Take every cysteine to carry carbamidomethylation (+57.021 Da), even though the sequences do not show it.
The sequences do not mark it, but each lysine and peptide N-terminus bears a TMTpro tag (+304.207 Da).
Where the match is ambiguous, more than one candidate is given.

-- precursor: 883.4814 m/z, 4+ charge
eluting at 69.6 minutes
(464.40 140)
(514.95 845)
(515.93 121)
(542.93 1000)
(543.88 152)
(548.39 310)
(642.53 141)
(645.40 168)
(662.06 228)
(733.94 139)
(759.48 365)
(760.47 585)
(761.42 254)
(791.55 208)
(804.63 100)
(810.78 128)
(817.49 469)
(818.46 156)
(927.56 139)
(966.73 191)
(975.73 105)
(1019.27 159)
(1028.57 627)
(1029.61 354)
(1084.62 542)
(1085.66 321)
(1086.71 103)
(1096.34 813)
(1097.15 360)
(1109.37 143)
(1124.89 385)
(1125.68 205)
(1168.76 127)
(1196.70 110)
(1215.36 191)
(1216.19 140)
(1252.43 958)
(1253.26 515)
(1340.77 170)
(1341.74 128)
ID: AGVLGGPATPASGPGPASAEPAVTEPGLGPDPK, highly likely, 90%
PTMs: only the fixed ones; Elemental formula: C144[13C]14H254N36[15N]4O50; Calculated monoisotopic mass: 3529.8914 Da; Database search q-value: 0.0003; From protein: DNA methyltransferase 1-associated protein 1 (DMAP1, Q9NPF5); Protein positions: 401-433; Species: Homo sapiens
Labelled peaks: b8^2 = 464.40, b9^2 = 514.95, y8^2 = 542.93, y2 = 548.39, b12^2 = 642.53, b4 = 645.40, b6 = 759.48, y4 = 760.47, y4+i = 761.42, y13^2 = 791.55, y5 = 817.49, y5+i = 818.46, b8 = 927.56, b20-H2O^2 = 966.73, b20^2 = 975.73, y18^2 = 1019.27, b9 = 1028.57, b9+i = 1029.61, y8 = 1084.62, y8+i = 1085.66, y20^2 = 1096.34, b23^2 = 1109.37, y21^2 = 1124.89, b11 = 1196.70, b25-H2O^2 = 1215.36, y24^2 = 1252.43, b13 = 1340.77, b13+i = 1341.74

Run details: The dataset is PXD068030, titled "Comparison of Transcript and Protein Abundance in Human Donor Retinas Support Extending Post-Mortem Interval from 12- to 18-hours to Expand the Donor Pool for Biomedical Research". Organism: Homo sapiens. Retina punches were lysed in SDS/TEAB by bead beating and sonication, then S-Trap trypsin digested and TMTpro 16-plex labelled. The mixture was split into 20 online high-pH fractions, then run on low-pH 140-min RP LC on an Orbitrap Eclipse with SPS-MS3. Sample conditions: material: retina (macular punch inferior to fovea); mixed in multiplex: post-mortem interval 12 h and 18 h, 7 donors; fraction: high pH fraction 23% acetonitrile. Cleavage enzyme: trypsin. Peptides were fragmented with CID and the spectra were recorded on Orbitrap Eclipse. Expect fragment mass errors of up to 0.5 m/z.